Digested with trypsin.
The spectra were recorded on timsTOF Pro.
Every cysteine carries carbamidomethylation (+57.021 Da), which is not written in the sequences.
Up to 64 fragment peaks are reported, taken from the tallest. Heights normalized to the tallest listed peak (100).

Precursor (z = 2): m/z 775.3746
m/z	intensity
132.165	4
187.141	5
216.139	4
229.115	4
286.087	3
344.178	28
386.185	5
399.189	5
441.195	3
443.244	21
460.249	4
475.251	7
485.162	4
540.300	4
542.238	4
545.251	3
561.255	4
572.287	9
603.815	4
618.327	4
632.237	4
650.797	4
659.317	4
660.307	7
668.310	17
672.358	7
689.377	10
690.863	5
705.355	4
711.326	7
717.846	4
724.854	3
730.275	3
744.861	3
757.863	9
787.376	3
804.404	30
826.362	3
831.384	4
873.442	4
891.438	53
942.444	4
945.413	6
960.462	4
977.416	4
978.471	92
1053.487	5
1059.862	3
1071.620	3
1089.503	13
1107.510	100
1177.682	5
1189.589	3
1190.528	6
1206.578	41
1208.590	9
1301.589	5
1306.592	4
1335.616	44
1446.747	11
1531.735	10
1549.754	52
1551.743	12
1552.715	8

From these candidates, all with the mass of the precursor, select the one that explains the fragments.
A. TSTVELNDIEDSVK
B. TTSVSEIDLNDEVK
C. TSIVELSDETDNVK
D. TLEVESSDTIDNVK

D.

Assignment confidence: very high
What each peak is: y4 at 475.25 | y6 at 689.38 | y7 at 804.40 | y8 at 891.44 | y9 at 978.47 | y10 at 1107.51 | y11 at 1206.58 | y12 at 1335.62 | y12++ at 668.31 | y13++ at 724.85 | b3 at 344.18 | b4 at 443.24 | b5 at 572.29 | b6 at 659.32 | b11 at 1190.53 | y6-NH3 at 672.36 | y7-NH3 at 787.38 | y9-H2O at 960.46 | y10-H2O at 1089.50 | y10-H2O++ at 545.25 | a2 at 187.14 | precursor at 1549.75 | internal-EV at 229.12